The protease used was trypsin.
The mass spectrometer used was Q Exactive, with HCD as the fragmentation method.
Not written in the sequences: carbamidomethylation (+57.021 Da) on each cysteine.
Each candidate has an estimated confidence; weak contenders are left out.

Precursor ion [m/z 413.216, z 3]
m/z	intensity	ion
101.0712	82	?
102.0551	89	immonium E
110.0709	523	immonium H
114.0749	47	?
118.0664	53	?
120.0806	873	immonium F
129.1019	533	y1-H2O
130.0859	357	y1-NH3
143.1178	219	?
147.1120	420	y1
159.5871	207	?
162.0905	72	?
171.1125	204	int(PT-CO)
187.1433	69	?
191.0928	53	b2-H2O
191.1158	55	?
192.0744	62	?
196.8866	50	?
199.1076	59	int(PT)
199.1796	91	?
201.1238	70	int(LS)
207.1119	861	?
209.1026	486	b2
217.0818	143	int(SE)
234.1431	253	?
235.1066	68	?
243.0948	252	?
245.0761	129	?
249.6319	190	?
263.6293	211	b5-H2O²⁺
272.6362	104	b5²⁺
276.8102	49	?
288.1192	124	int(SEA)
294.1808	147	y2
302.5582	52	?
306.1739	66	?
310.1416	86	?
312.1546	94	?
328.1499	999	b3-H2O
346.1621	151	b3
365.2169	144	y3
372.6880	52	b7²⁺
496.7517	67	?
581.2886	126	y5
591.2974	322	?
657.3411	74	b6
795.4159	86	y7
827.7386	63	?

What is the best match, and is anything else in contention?
HAHPTLSEAFK - 0.99

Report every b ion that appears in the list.
b2, b3, b5, b6 and b7.

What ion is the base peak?
You are looking at b3-H2O at m/z 328.1499, which corresponds to the first 3 residues (HAH), charge 1+ after loss of water.